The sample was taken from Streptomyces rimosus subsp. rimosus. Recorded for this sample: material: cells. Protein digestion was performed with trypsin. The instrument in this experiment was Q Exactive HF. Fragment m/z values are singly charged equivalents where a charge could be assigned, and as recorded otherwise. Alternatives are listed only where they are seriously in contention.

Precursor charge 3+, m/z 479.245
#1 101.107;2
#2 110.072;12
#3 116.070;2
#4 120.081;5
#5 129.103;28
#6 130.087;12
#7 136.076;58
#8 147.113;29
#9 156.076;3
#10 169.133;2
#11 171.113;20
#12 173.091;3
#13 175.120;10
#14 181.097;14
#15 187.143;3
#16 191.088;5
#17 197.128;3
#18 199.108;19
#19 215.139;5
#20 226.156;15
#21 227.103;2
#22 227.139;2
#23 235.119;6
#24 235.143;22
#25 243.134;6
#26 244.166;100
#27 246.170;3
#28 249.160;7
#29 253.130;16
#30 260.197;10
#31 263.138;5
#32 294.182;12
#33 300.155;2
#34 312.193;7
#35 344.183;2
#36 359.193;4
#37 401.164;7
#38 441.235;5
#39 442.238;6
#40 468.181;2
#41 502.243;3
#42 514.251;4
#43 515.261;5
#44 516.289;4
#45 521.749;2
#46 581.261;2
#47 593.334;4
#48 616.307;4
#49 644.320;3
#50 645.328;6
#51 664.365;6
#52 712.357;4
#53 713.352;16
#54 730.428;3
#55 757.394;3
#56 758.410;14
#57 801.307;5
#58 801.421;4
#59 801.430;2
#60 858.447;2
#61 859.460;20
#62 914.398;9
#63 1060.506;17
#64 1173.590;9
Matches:
  VYLGSDHAGFELK | firm, 99%
Modifications: none
Molecular formula: C66H98N16O20
Bonds covered: 8 of 12
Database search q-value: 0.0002
Neutral mass: 1434.713 Da
Residues whose order the peaks leave open: V1-Y2, S5-D6, G9-E11
Ions assigned: 101.107 is immonium K; 110.072 is immonium H; 120.081 is immonium F; 129.103 is y1-18; 130.087 is y1-17; 136.076 is immonium Y; 147.113 is y1; 235.143 is a2; 260.197 is y2; 263.138 is b2; 502.243 is y9(2+); 521.749 is y10-18(2+); 593.334 is y5; 664.365 is y6; 801.421 is y7; 1060.506 is y10; 1173.590 is y11